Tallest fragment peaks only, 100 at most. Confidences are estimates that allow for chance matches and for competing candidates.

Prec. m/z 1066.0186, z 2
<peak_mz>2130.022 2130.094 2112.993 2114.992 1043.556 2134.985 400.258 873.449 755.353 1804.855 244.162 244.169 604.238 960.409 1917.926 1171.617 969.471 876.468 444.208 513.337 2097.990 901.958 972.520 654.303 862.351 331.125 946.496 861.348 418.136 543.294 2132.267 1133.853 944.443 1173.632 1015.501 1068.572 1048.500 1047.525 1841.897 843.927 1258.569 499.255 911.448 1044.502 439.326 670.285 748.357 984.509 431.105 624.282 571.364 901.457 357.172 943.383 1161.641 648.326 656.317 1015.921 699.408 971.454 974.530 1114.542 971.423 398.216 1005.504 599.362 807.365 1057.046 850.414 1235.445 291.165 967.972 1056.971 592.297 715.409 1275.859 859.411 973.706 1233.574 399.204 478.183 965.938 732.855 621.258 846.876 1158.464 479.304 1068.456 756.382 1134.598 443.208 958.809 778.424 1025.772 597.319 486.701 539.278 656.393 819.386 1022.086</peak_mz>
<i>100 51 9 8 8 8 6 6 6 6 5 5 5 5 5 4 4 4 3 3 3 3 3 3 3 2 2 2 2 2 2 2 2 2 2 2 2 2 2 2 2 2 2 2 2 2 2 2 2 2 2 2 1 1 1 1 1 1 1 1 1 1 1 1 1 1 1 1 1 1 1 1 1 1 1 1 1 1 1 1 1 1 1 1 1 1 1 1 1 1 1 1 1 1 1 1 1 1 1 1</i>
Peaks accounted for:
244.169  y2 +PK
400.258  y4 +GV
513.337  y5 +L
699.408  y7 +DA
873.449  y8 +C[Propionamide]
972.520  y9 +V
1043.556  y10 +A
1171.617  y11 +Q
331.125  b3 +NSE
444.208  b4 +I
604.238  b5 +C[Carbamidomethyl]
861.348  b7 +QE
960.409  b8 +V
1258.569  b11 +QAV
943.383  b8-NH3
Candidate: NSEIC[Carbamidomethyl]QEVQAVC[Propionamide]DALGVPK
Estimated confidence: high
Close rivals: nothing close
Formula: C88H147N25O32S2; Calculated monoisotopic mass: 2130.0085 Da; Error: +6.6 ppm; Intensity explained: 16%; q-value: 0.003; Protein: Protein FAM98B (Fam98b, Q80VD1); Organism: Mus musculus; Order not fixed by the main ion series: N1-E3, Q6-E7, D13-A14, G16-V17, P18-K19

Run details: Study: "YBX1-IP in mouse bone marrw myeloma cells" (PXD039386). Source species: Mus musculus. Experimental condition: material: bone marrow myeloma cells; treatment: immunoprecipitation with anti-YBX1 antibody; extract: YBX1 immunoprecipitate, in-gel trypsin digest. Digestion enzyme: trypsin. Spectra were acquired by CID fragmentation; the instrument was Q Exactive HF.